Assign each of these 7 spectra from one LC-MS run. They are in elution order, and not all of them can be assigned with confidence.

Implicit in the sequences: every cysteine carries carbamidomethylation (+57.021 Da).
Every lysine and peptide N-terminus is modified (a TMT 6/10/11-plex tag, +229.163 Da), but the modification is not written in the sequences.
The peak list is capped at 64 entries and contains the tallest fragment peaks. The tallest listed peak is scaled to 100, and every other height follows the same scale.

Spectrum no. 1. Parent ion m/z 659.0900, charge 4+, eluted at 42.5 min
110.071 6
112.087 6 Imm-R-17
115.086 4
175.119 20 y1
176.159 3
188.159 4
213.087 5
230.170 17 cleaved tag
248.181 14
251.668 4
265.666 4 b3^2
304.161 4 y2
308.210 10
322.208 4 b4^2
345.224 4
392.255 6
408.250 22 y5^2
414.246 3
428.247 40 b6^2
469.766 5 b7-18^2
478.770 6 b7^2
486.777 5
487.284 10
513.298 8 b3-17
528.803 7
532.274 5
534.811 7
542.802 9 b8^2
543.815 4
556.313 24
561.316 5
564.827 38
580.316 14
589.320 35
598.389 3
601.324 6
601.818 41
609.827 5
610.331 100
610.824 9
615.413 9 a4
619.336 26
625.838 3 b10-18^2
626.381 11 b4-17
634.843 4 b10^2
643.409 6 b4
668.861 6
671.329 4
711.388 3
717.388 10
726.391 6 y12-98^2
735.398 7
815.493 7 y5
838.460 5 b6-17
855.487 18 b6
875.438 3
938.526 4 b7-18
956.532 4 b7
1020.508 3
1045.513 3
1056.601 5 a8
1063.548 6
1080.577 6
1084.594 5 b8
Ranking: {"RGSLPDTQPSQGPST(ph)PKGER": "favoured, 70%", "RGSLPDTQPSQGPS(ph)TPKGER": "outside chance, 10%", "RGSLPDTQPS(ph)QGPSTPKGER": "outside chance, 10%"}
Too few site-determining ions to place the modification firmly.

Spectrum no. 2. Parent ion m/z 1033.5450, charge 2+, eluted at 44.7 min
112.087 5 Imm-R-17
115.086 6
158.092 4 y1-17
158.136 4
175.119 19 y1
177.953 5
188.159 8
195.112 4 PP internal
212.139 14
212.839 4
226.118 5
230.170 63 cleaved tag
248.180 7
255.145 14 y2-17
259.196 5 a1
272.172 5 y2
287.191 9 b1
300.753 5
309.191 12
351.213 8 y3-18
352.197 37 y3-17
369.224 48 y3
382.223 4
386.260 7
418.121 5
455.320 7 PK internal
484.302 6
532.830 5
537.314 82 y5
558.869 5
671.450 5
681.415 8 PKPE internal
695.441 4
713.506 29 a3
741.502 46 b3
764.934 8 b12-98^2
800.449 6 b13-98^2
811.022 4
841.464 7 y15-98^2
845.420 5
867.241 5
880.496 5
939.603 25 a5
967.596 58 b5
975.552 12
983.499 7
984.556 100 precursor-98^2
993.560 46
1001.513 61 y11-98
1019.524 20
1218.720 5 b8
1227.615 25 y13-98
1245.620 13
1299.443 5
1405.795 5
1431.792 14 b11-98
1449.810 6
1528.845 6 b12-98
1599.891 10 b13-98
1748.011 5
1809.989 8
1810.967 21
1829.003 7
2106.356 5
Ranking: {"GPKPEPPGSGS(ph)PAPPR": "probable, 95%", "GPKPEPPGS(ph)GSPAPPR": "outside chance, 5%"}
Too few site-determining ions to place the modification firmly.

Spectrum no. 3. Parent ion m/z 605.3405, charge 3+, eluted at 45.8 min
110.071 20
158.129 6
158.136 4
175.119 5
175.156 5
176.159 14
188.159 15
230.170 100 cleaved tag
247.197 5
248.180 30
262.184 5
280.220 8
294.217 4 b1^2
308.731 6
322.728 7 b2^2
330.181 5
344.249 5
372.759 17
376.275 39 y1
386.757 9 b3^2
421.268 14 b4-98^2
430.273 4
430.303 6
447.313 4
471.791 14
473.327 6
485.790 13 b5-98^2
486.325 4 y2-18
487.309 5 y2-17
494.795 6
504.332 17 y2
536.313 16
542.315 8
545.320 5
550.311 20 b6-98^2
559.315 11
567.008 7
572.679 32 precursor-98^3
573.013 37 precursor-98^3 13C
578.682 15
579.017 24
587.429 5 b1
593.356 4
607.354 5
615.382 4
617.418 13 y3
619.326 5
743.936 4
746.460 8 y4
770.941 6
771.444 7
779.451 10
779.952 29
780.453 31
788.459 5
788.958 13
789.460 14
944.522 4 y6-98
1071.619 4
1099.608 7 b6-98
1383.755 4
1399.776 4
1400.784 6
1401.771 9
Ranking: {"KGQS(ph)EEIQK": "secure, 99%"}

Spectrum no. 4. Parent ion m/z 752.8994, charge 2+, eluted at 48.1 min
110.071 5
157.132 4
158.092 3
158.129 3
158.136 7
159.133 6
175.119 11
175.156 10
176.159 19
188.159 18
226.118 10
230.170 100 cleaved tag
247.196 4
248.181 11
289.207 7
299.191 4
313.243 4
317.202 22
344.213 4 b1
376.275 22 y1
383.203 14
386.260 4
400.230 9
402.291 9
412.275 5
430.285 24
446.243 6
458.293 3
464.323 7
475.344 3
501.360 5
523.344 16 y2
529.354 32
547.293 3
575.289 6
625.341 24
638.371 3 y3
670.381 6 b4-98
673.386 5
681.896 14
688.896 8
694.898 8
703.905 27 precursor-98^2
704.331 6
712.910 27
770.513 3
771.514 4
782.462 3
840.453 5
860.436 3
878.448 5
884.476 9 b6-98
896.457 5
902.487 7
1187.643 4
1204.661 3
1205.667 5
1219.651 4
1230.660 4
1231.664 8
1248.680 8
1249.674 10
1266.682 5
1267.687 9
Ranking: {"NRT(ph)SVDFK": "uncertain, 45%", "NRTS(ph)VDFK": "uncertain, 40%"}
Too few site-determining ions to place the modification firmly.

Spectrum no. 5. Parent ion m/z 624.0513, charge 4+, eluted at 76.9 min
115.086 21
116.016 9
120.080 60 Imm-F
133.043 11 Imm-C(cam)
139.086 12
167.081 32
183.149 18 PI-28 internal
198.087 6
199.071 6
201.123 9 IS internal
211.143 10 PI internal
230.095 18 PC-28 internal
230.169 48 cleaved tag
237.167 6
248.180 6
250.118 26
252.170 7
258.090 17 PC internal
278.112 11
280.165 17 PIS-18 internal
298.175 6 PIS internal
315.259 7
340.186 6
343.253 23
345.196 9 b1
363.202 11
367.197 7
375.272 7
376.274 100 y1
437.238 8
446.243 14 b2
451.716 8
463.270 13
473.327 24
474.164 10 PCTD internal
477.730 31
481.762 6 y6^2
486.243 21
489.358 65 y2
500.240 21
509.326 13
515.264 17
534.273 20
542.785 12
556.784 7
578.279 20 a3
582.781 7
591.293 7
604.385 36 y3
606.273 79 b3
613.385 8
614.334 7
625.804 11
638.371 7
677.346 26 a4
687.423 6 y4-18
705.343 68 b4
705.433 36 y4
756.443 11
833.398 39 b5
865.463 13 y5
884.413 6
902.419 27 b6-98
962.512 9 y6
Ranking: {"DTCVQS(ph)PISSFPCTDLK": "secure, 99%"}

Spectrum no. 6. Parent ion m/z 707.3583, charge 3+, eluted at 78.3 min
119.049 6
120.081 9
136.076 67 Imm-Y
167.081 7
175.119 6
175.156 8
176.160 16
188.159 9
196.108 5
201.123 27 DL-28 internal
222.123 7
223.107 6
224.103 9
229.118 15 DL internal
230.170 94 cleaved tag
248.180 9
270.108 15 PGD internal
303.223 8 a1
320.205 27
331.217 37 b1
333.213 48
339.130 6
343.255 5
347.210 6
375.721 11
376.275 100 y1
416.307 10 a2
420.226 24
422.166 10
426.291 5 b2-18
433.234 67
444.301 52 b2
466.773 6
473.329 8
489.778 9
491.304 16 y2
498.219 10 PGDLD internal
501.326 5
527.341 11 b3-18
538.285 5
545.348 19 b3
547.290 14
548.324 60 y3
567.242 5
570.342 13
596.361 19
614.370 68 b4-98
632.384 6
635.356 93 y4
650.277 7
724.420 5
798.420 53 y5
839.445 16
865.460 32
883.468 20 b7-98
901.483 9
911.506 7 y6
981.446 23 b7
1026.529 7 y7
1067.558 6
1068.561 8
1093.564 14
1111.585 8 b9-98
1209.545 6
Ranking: {"TLTS(ph)PGDLDIYSGDK": "secure, 99%"}

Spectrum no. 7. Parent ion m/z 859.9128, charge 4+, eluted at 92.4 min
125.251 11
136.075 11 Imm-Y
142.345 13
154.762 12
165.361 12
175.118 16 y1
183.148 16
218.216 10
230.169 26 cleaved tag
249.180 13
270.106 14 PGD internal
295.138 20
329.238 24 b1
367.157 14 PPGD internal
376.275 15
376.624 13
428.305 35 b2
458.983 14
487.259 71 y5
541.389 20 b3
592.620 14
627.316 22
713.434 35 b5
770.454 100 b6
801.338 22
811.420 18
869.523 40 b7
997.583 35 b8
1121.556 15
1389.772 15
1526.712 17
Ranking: {"VVLGDGVQLPPGDYSTT(ph)PGGTLFSTT(ph)PGGTR": "outside chance, 20%", "VVLGDGVQLPPGDYSTTPGGTLFS(ph)TT(ph)PGGTR": "outside chance, 5%", "VVLGDGVQLPPGDYSTT(ph)PGGTLFS(ph)TTPGGTR": "outside chance, 5%", "VVLGDGVQLPPGDYS(ph)TTPGGTLFSTT(ph)PGGTR": "outside chance, 5%"}
Too few site-determining ions to place the modification firmly.

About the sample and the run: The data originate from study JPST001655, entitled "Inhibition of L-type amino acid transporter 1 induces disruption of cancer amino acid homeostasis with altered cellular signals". The material is from Homo sapiens. Sample details: material: biliary tract cancer cells; strain: KKU-213; time: 30 min; extract: Fe(III)-IMAC phosphopeptide enrichment. Protease used: trypsin. Tandem mass spectra were obtained on Q Exactive.